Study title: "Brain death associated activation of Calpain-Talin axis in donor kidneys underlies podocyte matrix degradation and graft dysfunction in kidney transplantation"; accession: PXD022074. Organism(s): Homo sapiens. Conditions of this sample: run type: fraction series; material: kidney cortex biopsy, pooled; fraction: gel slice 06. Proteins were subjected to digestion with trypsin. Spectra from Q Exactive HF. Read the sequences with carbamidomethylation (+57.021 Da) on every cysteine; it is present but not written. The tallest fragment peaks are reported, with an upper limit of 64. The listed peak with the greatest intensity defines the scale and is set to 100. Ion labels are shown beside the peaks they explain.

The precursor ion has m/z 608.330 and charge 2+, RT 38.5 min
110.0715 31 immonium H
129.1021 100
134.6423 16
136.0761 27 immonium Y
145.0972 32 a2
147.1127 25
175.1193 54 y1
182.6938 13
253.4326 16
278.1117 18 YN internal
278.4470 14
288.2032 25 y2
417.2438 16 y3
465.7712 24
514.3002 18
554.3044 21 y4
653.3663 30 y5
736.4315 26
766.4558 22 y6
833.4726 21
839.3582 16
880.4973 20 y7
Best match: TAYNLVHELR
How sure: 0.99
Monoisotopic mass: 1214.6408 Da | Share of listed intensity explained: 51% | Cleavages seen: 7 of 9 | Protein match: Trafficking protein particle complex subunit 11 (TRAPPC11, Q7Z392) | Protein positions: 249-258 | Species: Homo sapiens | Residues the ladder does not order: T1-Y3